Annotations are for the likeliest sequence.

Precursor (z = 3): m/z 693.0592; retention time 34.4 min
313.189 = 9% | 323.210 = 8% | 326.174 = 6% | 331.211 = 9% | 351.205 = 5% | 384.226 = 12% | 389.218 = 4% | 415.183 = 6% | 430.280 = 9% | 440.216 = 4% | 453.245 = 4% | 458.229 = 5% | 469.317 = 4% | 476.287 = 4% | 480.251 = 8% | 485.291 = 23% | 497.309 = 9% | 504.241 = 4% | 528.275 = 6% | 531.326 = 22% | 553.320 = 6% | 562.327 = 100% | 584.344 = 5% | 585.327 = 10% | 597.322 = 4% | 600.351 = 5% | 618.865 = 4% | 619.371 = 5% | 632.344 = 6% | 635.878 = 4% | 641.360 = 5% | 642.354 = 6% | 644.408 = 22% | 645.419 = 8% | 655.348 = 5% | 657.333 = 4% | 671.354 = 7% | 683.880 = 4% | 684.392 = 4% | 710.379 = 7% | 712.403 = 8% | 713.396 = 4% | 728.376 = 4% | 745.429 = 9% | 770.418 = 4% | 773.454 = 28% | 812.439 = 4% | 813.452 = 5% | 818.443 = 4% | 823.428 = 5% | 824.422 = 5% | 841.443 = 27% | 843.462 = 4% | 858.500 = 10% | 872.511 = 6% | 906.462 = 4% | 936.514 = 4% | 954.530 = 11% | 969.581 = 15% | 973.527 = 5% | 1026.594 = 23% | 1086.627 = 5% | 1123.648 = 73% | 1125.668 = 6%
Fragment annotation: {"562.327": "y11(2+)", "1123.648": "y11", "773.454": "y7", "841.443": "b9", "1026.594": "y10", "485.291": "y9(2+)", "644.408": "y6", "531.326": "y5", "969.581": "y9", "384.226": "b4", "954.530": "b10", "430.280": "y4", "313.189": "b3", "497.309": "b5", "331.211": "y3", "712.403": "b8", "553.320": "y11-H2O(2+)", "872.511": "y8", "326.174": "PVE internal", "351.205": "PGPV internal", "973.527": "y20-H2O(2+)", "824.422": "b9-NH3", "641.360": "b7", "813.452": "a9", "584.344": "b6", "823.428": "b9-H2O", "619.371": "y12(2+) iso1", "618.865": "y12(2+)", "936.514": "b10-H2O", "469.317": "a5", "476.287": "y9-H2O(2+)"}
Proposed sequence: LAQALSGAELPGPVELTVVGR, 99%
Mods: none
Mass error: -1.0 ppm
Explained intensity: 72%
Cleavages seen: 16 of 20
Protein match: Polyketide synthase type I (MXAN_3620, Q1D6B6)
Protein positions: 1028-1048
Residues the ladder does not order: L1-Q3, V19-R21

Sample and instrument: The origin of the sample is Myxococcus xanthus DK 1622. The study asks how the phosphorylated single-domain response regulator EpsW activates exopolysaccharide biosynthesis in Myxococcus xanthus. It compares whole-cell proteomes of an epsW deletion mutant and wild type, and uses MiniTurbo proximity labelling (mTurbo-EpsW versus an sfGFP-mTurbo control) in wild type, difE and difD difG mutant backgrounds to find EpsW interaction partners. The sample: strain: DK1622 background; material: cells. Peptides were generated by digestion with trypsin. Which instrument and fragmentation? Orbitrap Exploris 480 and HCD.